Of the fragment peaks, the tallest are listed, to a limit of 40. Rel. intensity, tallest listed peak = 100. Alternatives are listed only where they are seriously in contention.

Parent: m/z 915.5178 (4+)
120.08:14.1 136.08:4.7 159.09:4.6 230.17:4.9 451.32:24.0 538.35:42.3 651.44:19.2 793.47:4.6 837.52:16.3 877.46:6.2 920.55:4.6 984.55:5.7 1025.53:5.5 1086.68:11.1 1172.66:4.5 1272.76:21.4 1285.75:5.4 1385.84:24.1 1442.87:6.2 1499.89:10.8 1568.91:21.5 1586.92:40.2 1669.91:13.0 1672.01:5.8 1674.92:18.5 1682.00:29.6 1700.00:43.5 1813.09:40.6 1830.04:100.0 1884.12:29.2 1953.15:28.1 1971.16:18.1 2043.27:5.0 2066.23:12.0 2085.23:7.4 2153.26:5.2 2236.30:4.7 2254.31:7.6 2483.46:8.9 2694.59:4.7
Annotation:
451.32 → y1 +K[+304.2071]
538.35 → y2 +S
651.44 → y3 +I
837.52 → y4 +W
984.55 → y5 +M[+15.9949]
1086.68 → b4
1272.76 → b5 +W
1385.84 → b6 +I
1442.87 → b7 +G
1499.89 → b8 +G
1586.92 → b9 +S
1700.00 → b10 +I
1813.09 → b11 +L
1884.12 → b12 +A
1971.16 → b13 +S
920.55 → y5-CH4SO
1568.91 → b9-H2O
1682.00 → b10-H2O
1953.15 → b13-H2O
2066.23 → b14-H2O
2153.26 → b15-H2O
2254.31 → b16-H2O
1672.01 → a10
120.08 → Imm-F
136.08 → Imm-Y
159.09 → Imm-W
Call: [+304.2071]-K[+304.2071]YSVWIGGSILASLSTFQQM[+15.9949]WISK[+304.2071]
How sure: 0.99
Formula: C152[13C]21H271N33[15N]6O44S; Precursor mass error: +0.2 ppm; Share of listed intensity explained: 72%; Bond coverage: 15 of 23; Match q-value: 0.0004; Stretches of unproven order: K1-V4, L14-Q19

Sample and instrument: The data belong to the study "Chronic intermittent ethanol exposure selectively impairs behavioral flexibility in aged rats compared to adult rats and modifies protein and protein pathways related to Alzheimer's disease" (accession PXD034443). The sample comes from Rattus norvegicus. Conditions of this sample: material: hippocampus; time: young adult (8 weeks old at start); tmt mix: ethanol gavage and water gavage rats; fraction: 20. enzyme=trypsin. The spectra were recorded on Q Exactive HF.